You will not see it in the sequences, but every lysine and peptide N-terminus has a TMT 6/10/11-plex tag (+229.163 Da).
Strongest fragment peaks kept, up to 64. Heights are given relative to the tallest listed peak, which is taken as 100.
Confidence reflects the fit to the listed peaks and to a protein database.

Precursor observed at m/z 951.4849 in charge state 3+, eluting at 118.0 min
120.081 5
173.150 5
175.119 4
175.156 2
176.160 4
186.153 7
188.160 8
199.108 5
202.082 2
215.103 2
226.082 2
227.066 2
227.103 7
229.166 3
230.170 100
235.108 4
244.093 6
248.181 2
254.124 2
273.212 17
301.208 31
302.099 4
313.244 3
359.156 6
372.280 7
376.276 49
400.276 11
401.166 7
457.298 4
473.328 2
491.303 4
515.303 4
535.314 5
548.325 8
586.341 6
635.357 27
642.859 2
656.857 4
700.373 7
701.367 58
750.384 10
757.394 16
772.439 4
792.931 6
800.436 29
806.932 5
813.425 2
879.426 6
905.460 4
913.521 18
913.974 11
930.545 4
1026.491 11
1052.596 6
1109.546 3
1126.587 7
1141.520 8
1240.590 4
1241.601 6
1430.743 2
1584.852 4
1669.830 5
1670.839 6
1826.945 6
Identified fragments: 120.08 -> imm(F), 202.08 -> internal-SN, 215.10 -> internal-DV, 226.08 -> internal-NE-H2O, 230.17 -> intact tag, 244.09 -> internal-NE, 273.21 -> a1, 301.21 -> b1, 302.10 -> internal-GED, 372.28 -> a2, 376.28 -> y1, 400.28 -> b2, 401.17 -> internal-VGED, 457.30 -> b3, 491.30 -> y2, 535.31 -> b8(2+), 548.33 -> y3, 586.34 -> b4, 635.36 -> y4, 656.86 -> b10(2+), 700.37 -> b11(2+), 701.37 -> b5, 750.38 -> y5, 757.39 -> b12(2+), 772.44 -> a6, 800.44 -> b6, 806.93 -> b13(2+), 879.43 -> y6, 905.46 -> b15-NH3(2+), 913.52 -> b7, 913.97 -> b15(2+), 1026.49 -> y7, 1052.60 -> b8-NH3, 1109.55 -> b18(2+), 1141.52 -> y8, 1240.59 -> y9, 1241.60 -> y9 M+1, 1826.95 -> b15
Putative peptide: AVGEDVIRNESNVVDFEDSGDK
ID confidence: firm, 99%
PTMs: only the fixed ones
Chemical formula: C115[13C]8H196N30[15N]2O45
Calculated mass: 2851.4241 Da
Share of listed intensity explained: 82%
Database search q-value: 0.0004
Measured neutral mass: 2851.433 Da

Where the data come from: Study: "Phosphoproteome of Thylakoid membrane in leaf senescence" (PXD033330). Species sampled: Arabidopsis thaliana. The study asks how the thylakoid kinase STN7 affects leaf senescence in Arabidopsis. Thylakoid membrane proteomes and phosphoproteomes from wild type and stn7 mutant leaves across senescence were compared using 6-plex TMT labelling, with all conditions mixed in each run. Recorded for this sample: material: leaf thylakoid membrane; extract: phosphopeptides (Fe3+-NTA IMAC enrichment); fraction: 03. The digestion used trypsin. MS/MS acquired on Q Exactive.